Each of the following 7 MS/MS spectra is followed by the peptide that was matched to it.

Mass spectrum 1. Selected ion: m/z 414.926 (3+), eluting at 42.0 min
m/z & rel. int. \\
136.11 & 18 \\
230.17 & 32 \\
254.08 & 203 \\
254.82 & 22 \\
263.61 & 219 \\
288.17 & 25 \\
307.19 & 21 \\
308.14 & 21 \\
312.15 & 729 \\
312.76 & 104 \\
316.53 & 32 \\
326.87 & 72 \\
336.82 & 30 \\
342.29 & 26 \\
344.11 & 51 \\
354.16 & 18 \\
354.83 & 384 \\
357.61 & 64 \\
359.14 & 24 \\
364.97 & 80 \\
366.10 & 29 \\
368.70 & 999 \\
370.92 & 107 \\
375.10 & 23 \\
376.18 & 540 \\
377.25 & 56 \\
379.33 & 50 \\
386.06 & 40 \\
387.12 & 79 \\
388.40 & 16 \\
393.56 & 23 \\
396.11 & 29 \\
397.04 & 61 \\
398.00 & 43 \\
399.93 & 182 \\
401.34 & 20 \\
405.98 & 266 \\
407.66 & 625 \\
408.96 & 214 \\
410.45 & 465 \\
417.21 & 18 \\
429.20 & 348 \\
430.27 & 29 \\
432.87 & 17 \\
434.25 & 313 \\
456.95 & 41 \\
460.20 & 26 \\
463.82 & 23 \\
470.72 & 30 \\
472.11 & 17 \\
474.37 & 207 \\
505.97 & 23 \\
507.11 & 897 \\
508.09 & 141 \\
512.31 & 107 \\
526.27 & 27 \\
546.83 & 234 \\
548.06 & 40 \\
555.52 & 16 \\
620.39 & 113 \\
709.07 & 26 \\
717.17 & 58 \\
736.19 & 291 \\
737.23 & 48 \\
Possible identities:
  (+229.16)-AQPPLMK(+229.16), probability 99%
Modified residues: a TMT 6/10/11-plex tag on the N-terminus and a TMT 6/10/11-plex tag on K7; Calculated mass: 1241.7572 Da; From protein: Actin-related protein 10 (Actr10, Q9QZB7)
Annotation:
* 368.70 = b5 2+
* 507.11 = y2
* 312.15 = b4 2+
* 407.66 = y5 2+
* 376.18 = y1
* 429.20 = b2
* 434.25 = b6 2+
* 736.19 = b5
* 263.61 = b3 2+
* 408.96 = precursor-H2O 3+
* 254.08 = y2 2+
* 508.09 = y2 iso1
* 620.39 = y3
* 377.25 = y1 iso1
* 737.23 = b5 iso1
* 430.27 = b2 iso1
* 526.27 = b3

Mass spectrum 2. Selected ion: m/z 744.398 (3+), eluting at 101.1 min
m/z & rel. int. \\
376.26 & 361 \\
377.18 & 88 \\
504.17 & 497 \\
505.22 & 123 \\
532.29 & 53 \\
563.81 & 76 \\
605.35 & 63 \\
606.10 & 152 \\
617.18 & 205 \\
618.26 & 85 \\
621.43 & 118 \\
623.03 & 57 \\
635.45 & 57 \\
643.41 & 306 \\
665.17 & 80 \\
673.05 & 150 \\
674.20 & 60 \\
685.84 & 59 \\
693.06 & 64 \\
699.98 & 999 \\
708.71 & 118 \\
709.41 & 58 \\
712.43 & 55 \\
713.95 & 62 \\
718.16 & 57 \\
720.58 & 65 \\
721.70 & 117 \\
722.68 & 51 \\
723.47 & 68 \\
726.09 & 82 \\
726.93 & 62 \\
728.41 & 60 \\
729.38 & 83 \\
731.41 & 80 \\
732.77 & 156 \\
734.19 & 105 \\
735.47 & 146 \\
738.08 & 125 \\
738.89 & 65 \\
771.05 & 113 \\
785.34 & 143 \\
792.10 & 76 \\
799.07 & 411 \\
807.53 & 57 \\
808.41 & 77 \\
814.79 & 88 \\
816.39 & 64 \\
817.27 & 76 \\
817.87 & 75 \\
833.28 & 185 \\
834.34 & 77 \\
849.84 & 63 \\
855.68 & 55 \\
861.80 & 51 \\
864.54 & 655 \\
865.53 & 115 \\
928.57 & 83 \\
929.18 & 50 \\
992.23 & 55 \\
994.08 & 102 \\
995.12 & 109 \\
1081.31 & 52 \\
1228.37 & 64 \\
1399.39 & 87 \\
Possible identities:
  (+229.16)-NDFMGSLSFGISELQK(+229.16), probability 99%
Modified residues: a TMT 6/10/11-plex tag on the N-terminus and a TMT 6/10/11-plex tag on K16; Calculated mass: 2230.1710 Da; From protein: Protein kinase C beta type (Prkcb, P68404)
Annotation:
* 699.98 = b11 2+
* 864.54 = b14 2+
* 504.17 = y2
* 799.07 = b13-H2O 2+
* 376.26 = y1
* 643.41 = b10 2+
* 617.18 = y3
* 833.28 = y5
* 606.10 = b3
* 505.22 = y2 iso1
* 734.19 = b12-H2O 2+
* 377.18 = y1 iso1
* 618.26 = y3 iso1
* 928.57 = b15 2+
* 834.34 = y5 iso1
* 1228.37 = b9
* 1081.31 = b8

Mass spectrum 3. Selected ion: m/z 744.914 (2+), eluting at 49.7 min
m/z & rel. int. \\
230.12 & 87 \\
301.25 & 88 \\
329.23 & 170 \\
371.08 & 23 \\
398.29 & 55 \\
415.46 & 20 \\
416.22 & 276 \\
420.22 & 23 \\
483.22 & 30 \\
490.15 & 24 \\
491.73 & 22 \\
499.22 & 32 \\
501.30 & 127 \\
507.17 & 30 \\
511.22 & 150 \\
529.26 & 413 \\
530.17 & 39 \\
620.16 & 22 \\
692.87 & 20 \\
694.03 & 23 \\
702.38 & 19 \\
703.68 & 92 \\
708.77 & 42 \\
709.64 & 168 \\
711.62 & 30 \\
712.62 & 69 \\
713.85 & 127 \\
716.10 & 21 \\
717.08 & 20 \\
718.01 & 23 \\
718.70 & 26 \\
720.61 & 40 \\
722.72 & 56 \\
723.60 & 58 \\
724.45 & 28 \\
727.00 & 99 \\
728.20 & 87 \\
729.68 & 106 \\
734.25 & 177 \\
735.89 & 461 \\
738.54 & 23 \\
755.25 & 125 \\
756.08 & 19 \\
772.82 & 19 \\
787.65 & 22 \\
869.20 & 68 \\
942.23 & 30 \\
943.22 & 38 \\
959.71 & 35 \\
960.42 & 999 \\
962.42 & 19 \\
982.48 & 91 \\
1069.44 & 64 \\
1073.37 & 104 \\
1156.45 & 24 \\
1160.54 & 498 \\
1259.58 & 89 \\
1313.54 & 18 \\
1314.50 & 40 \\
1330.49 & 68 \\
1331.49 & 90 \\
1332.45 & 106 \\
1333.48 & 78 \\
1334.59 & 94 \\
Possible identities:
  (+229.16)-VSIPENLSSGTR, probability 99%
Modified residues: a TMT 6/10/11-plex tag on the N-terminus; Calculated mass: 1487.8147 Da; From protein: Protocadherin gamma A11 (Pcdhga11, Q91XY8)
Annotation:
* 960.42 = y9
* 1160.54 = y11
* 735.89 = precursor-H2O 2+
* 529.26 = b3
* 416.22 = b2
* 734.25 = y7
* 329.23 = b1
* 511.22 = b3-H2O
* 501.30 = a3
* 755.25 = b5
* 1073.37 = y10
* 982.48 = b7
* 301.25 = a1
* 1069.44 = b8
* 398.29 = b2-H2O
* 1314.50 = b11
* 530.17 = b3 iso1
* 507.17 = y5
* 1156.45 = b9
* 490.15 = y5-NH3
* 420.22 = y4
* 620.16 = y6
* 756.08 = b5 iso1

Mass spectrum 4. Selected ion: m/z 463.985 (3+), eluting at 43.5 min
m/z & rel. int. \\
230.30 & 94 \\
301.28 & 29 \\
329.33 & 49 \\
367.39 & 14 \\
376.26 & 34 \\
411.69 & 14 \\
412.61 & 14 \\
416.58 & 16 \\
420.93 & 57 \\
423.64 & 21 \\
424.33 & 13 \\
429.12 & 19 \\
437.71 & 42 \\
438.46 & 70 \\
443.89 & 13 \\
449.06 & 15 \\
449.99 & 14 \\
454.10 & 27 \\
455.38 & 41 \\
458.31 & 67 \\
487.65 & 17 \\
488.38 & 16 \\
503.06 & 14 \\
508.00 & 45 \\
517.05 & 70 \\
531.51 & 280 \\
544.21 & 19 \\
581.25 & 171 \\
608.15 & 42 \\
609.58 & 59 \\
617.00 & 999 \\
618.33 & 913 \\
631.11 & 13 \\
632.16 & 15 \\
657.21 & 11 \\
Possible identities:
  (+229.16)-SVAGLK(+229.16)K(+229.16), probability 85%
Modified residues: a TMT 6/10/11-plex tag on the N-terminus, a TMT 6/10/11-plex tag on K6 and a TMT 6/10/11-plex tag on K7; Calculated mass: 1388.9324 Da
Annotation:
* 458.31 = precursor-H2O 3+
* 329.33 = b5 2+
* 508.00 = b6 2+
* 376.26 = y1

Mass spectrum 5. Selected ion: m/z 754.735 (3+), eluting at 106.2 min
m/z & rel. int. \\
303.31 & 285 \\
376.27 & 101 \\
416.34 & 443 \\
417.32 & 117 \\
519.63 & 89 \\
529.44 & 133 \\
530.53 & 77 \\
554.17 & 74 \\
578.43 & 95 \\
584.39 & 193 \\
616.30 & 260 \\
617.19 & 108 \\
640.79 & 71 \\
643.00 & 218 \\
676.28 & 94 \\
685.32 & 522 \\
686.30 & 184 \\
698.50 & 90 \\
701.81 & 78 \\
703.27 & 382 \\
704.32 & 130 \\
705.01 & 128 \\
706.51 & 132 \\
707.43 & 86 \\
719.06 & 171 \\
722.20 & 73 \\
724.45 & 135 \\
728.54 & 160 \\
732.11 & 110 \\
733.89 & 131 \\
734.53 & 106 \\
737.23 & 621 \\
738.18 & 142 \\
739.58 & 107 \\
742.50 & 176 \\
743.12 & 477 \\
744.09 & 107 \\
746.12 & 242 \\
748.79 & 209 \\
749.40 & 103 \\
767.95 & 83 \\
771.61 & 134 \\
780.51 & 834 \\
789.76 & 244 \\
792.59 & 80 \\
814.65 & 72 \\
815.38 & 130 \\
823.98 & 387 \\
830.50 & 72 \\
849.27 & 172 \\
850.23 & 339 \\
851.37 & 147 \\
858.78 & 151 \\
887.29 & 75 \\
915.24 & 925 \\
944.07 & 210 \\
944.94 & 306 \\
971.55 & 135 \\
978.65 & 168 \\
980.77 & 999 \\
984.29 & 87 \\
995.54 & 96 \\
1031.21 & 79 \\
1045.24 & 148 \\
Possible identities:
  (+229.16)-LQITPDSNGEQFSSLIQR, probability 99%
Modified residues: a TMT 6/10/11-plex tag on the N-terminus; Calculated mass: 2261.1855 Da; From protein: E3 ubiquitin-protein ligase NEDD4-like (Nedd4l, Q8CFI0)
Annotation:
* 980.77 = b16 2+
* 915.24 = b15-H2O 2+
* 780.51 = b12 2+
* 685.32 = b4
* 416.34 = y3
* 823.98 = b13 2+
* 703.27 = y6
* 850.23 = y7
* 303.31 = y2
* 616.30 = y5
* 643.00 = b10 2+
* 748.79 = precursor-H2O 3+
* 584.39 = b3
* 686.30 = b4 iso1
* 978.65 = y8
* 851.37 = y7 iso1
* 529.44 = y4
* 704.32 = y6 iso1
* 417.32 = y3 iso1
* 617.19 = y5 iso1
* 578.43 = b9 2+
* 887.29 = y16-H2O 2+
* 554.17 = y9 2+

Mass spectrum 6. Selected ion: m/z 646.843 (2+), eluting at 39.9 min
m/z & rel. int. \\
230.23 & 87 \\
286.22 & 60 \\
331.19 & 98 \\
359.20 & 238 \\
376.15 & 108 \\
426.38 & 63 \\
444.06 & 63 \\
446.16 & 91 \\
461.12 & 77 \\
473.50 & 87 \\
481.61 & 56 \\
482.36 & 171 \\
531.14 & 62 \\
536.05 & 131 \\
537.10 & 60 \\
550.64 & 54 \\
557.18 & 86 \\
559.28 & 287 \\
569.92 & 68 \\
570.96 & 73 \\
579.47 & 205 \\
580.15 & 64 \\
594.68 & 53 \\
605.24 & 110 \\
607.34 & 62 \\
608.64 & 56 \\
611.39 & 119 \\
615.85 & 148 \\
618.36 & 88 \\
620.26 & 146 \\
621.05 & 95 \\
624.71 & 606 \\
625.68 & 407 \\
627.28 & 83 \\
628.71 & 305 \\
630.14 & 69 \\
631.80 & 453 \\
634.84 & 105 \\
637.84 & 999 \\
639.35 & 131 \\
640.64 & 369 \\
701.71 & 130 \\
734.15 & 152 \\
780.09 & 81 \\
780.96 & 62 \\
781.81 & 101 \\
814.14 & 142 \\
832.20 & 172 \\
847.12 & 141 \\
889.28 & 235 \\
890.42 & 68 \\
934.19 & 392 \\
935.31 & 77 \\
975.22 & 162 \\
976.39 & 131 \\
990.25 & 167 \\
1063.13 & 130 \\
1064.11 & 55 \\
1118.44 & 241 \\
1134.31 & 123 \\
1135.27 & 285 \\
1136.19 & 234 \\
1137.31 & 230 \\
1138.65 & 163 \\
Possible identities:
  (+229.16)-ESLSWGTQR, probability 99%
Modified residues: a TMT 6/10/11-plex tag on the N-terminus; Calculated mass: 1291.6724 Da; From protein: Voltage-dependent N-type calcium channel subunit alpha-1B (Cacna1b, O55017)
Annotation:
* 637.84 = precursor-H2O 2+
* 934.19 = y8
* 559.28 = b3
* 1118.44 = b8
* 359.20 = b1
* 889.28 = b6
* 832.20 = b5
* 990.25 = b7
* 734.15 = y6
* 814.14 = b5-H2O
* 847.12 = y7
* 331.19 = a1
* 446.16 = b2
* 461.12 = y4
* 935.31 = y8 iso1
* 630.14 = y5-NH3
* 890.42 = b6 iso1
* 444.06 = y4-NH3
* 531.14 = a3

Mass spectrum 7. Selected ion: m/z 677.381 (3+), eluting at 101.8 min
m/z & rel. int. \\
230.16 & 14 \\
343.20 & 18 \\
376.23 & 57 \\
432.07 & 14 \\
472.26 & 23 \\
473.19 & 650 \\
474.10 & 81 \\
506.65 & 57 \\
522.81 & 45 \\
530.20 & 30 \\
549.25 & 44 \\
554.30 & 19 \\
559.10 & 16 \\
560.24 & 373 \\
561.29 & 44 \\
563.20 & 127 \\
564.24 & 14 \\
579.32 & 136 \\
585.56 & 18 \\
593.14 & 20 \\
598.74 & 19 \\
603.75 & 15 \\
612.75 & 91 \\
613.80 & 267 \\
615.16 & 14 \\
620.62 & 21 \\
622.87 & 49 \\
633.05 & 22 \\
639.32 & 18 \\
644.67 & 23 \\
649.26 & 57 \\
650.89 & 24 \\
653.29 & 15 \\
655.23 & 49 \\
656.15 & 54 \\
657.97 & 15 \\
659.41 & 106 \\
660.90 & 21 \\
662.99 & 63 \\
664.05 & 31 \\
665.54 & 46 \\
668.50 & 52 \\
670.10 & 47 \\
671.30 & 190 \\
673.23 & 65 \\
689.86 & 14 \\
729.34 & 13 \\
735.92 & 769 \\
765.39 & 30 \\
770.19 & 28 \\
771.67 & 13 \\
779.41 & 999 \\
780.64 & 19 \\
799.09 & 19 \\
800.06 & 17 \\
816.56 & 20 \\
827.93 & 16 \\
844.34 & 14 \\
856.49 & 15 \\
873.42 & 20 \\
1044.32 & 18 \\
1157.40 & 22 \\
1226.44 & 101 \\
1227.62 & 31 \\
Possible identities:
  (+229.16)-MIYEDYISILSPK(+229.16), probability 99%
Modified residues: a TMT 6/10/11-plex tag on the N-terminus and a TMT 6/10/11-plex tag on K13; Calculated mass: 2029.1211 Da; From protein: Regulator of G-protein signaling 17 (Rgs17, Q9QZB0)
Annotation:
* 779.41 = b11 2+ or y11 2+
* 735.92 = b10 2+
* 473.19 = y2
* 560.24 = y3
* 613.80 = b8-H2O 2+
* 671.30 = precursor-H2O 3+
* 579.32 = b7 2+
* 1226.44 = b8-H2O
* 673.23 = y4
* 376.23 = y1
* 622.87 = b8 2+
* 655.23 = y4-H2O
* 522.81 = b6 2+
* 561.29 = y3 iso1
* 1227.62 = b8-H2O iso1
* 1157.40 = b7
* 633.05 = y9 2+

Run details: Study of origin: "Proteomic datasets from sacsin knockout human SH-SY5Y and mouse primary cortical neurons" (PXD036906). The specimen is from Mus musculus. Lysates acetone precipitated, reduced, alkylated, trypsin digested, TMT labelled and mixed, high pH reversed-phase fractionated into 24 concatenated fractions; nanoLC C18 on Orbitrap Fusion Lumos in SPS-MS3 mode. Cleaved with trypsin. Fragmentation type: CID. Expect fragment mass errors of up to 0.5 m/z.